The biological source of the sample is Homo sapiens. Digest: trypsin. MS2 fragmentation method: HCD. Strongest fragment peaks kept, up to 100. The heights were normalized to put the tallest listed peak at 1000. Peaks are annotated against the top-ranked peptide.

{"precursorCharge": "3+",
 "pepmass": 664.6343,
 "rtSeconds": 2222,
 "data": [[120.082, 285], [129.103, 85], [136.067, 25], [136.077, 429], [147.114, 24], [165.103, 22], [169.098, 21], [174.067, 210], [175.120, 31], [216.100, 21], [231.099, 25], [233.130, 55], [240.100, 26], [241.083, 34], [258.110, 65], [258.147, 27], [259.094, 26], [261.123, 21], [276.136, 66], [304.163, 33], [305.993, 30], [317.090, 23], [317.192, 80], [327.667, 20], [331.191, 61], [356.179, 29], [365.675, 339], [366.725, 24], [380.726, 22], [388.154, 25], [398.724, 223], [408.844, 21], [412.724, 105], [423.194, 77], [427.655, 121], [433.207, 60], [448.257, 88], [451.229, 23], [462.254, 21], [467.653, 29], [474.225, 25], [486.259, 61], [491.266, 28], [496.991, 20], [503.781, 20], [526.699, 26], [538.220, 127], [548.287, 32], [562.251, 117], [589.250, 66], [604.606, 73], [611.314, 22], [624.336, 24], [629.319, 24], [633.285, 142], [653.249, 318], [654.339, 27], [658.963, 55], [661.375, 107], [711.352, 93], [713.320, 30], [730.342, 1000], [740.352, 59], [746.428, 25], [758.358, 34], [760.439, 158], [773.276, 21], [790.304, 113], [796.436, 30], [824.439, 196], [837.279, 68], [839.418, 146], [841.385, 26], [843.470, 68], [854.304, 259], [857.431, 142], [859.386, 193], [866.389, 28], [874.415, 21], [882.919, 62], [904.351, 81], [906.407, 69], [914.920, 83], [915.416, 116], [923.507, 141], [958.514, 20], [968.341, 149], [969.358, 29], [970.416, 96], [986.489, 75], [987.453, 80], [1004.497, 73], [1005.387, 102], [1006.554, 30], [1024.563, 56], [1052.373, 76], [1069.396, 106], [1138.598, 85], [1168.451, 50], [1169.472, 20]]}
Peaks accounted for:
* 175.12 = y1 +R
* 304.16 = y2 +E
* 433.21 = y3 +E
* 562.25 = y4 +E
* 633.29 = y5 +A
* 730.34 = y6 +P
* 365.68 = y6^2
* 859.39 = y7 +E
* 987.45 = y8 +Q
* 259.09 = b2 +EE
* 629.32 = b5 +IKE
* 758.36 = b6 +E
* 857.43 = b7 +V
* 1004.50 = b8 +F
* 713.32 = y6-NH3
* 970.42 = y8-NH3
* 241.08 = b2-H2O
* 611.31 = b5-H2O
* 740.35 = b6-H2O
* 839.42 = b7-H2O
* 986.49 = b8-H2O
* 231.10 = a2
* 486.26 = internal KEEV
* 120.08 = imm F
Peptide: EEIKEEVFQEPAEEER via the M+1 peak (high)
Formula: C85H131N21O34; Calculated mass: 1989.9167 Da; Explained intensity: 36%; Cleavages seen: 12 of 15; Order not shown by the fragments: I3-E5